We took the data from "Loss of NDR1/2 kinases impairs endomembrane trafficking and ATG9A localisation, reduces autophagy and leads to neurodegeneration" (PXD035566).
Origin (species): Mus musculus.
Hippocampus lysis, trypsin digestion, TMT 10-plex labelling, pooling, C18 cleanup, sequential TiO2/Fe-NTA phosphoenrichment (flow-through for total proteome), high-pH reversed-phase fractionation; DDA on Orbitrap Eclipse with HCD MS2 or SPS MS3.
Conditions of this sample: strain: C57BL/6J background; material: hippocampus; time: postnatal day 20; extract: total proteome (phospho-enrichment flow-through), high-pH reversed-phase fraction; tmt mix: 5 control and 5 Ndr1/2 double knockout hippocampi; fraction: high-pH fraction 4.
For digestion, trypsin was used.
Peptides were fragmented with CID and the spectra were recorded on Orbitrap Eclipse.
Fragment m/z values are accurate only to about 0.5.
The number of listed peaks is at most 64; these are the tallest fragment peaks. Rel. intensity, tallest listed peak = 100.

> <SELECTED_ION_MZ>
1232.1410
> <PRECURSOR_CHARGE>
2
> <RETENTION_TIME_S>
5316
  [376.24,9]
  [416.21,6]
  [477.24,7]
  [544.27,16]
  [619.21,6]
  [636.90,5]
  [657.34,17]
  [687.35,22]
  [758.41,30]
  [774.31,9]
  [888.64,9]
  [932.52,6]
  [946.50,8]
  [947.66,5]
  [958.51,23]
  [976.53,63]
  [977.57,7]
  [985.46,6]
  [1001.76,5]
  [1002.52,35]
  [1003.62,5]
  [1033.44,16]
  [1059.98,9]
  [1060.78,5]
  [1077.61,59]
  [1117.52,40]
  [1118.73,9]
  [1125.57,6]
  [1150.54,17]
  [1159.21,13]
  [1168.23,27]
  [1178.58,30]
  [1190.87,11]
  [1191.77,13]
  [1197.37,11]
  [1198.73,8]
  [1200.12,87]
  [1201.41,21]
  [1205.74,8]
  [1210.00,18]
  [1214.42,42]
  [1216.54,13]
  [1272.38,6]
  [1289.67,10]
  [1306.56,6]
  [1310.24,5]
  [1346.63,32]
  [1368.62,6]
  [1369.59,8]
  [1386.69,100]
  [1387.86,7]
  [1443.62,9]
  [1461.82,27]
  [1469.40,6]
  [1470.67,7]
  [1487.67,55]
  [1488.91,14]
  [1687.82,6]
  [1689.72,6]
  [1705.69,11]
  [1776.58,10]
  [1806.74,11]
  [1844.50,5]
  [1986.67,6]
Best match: [+229.1629]-SVQLTW[+31.9898]TPGDDNNSPITK[+229.1629]
Reliability: high
Mods: a TMT 6/10/11-plex tag on the N-terminus, dioxidation on W6 and a TMT 6/10/11-plex tag on K18 | Elemental formula: C101[13C]8H173N25[15N]2O37 | Mass error: -0.8 ppm | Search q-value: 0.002 | Protein: Neuronal cell adhesion molecule (Nrcam, Q810U4) | Location: 656-673 | Precursor neutral mass: 2462.267 Da | Residues whose order the peaks leave open: S1-V2, G9-D10, P15-I16
Peak annotations: 376.24 (y1 +K[+229.1629]); 477.24 (y2 +T); 687.35 (y4 +PI); 774.31 (y5 +S); 888.64 (y6 +N); 1002.52 (y7 +N); 1117.52 (y8 +D); 1289.67 (y10 +GD); 1386.69 (y11 +P); 1487.67 (y12 +T); 1705.69 (y13 +W[+31.9898]); 1806.74 (y14 +T); 416.21 (b2 +[+229.1629]-SV); 544.27 (b3 +Q); 657.34 (b4 +L); 758.41 (b5 +T); 976.53 (b6 +W[+31.9898]); 1077.61 (b7 +T); 1346.63 (b10 +PGD); 1461.82 (b11 +D); 1689.72 (b13 +NN); 985.46 (y7-NH3); 1368.62 (y11-H2O); 1369.59 (y11-NH3); 1470.67 (y12-NH3); 1687.82 (y13-H2O); 958.51 (b6-H2O); 1443.62 (b11-H2O); 977.57 (b6+i); 1003.62 (y7+i); 1387.86 (y11+i)